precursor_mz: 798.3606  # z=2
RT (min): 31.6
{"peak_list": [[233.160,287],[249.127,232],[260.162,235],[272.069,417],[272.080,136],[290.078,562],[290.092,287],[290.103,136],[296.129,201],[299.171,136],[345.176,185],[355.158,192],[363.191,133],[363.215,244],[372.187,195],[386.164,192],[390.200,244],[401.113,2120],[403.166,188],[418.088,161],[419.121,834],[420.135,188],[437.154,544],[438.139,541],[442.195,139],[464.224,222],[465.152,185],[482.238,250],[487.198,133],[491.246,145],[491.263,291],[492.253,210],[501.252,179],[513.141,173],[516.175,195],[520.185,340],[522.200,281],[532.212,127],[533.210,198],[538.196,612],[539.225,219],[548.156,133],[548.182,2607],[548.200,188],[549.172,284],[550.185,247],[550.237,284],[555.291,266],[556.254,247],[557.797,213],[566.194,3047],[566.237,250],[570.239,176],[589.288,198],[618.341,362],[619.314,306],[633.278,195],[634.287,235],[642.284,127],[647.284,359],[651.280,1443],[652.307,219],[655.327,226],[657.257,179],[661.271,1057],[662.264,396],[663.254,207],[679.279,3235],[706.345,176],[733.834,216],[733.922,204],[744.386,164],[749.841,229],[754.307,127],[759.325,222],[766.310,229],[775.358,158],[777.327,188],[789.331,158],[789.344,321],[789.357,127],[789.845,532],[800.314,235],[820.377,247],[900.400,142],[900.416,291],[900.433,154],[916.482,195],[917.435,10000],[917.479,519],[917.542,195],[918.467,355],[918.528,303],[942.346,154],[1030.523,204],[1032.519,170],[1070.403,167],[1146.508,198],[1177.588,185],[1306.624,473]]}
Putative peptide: EC[Carbamidomethyl]EFIPNSQQSEK, secure, 99%
Formula: C66H102N18O26S | Error: +8.3 ppm | Backbone bonds with an ion: 10 of 12 | Neutral mass: 1594.707 Da
Fragment ions:
y8: 917.435
b5: 679.279
b4: 566.194
b4-18: 548.182
b3-18: 401.113
a5: 651.280
b5-18: 661.271
b3: 419.121
a4: 538.196
b2: 290.078
precursor-17^2: 789.845
y11: 1306.624
b2-18: 272.069
precursor-18^2: 789.344
y5: 619.314
int. C[Carbamidomethyl]EFI: 550.237
y7: 820.377
y12^2: 733.834
y9: 1030.523
y10^2: 589.288
y3-18: 345.176
y10: 1177.588
y6: 706.345
y4: 491.246
y8-17: 900.400
y3: 363.191
int. PNSQQS: 642.284

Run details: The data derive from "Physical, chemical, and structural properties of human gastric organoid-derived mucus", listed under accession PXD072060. Species in the dataset: Homo sapiens and Sus scrofa domesticus. Enzyme: trypsin. Acquisition was done on Bruker Daltonics timsTOF series.